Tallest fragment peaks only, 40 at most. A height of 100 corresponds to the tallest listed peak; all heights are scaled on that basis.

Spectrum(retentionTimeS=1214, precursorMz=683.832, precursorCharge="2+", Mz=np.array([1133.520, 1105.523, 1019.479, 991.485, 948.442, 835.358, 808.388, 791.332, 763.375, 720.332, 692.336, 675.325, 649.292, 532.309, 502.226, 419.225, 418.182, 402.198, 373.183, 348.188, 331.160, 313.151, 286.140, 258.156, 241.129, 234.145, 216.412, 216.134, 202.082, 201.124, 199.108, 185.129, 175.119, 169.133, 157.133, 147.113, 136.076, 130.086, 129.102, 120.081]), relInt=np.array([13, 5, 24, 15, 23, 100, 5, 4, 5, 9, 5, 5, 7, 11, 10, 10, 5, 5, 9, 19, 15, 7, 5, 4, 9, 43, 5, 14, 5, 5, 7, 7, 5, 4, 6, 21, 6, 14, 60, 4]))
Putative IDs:
1. TRDEFADLANSK - 0.99
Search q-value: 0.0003
Stretches of unproven order: T1-R2
Assignments: 147.113 y1 | 234.145 y2 | 348.188 y3 | 419.225 y4 | 532.309 y5 | 258.156 b2 | 373.183 b3 | 502.226 b4 | 649.292 b5 | 720.332 b6 | 835.358 b7 | 418.182 b7++ | 948.442 b8 | 1019.479 b9 | 1133.520 b10 | 129.102 y1-H2O | 130.086 y1-NH3 | 216.134 y2-H2O | 331.160 y3-NH3 | 402.198 y4-NH3 | 241.129 b2-NH3 | 692.336 a6 | 991.485 a9 | 1105.523 a10 | 675.325 precursor-NH3++ | 157.133 int. LA-CO | 185.129 int. LA | 202.082 int. NS | 120.081 imm F

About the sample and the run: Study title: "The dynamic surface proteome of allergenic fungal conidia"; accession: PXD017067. Conditions of this sample: organism: Alternaria alternata; material: resting conidia. Proteins were proteolysed with trypsin. Mass spectrometer used: Q Exactive.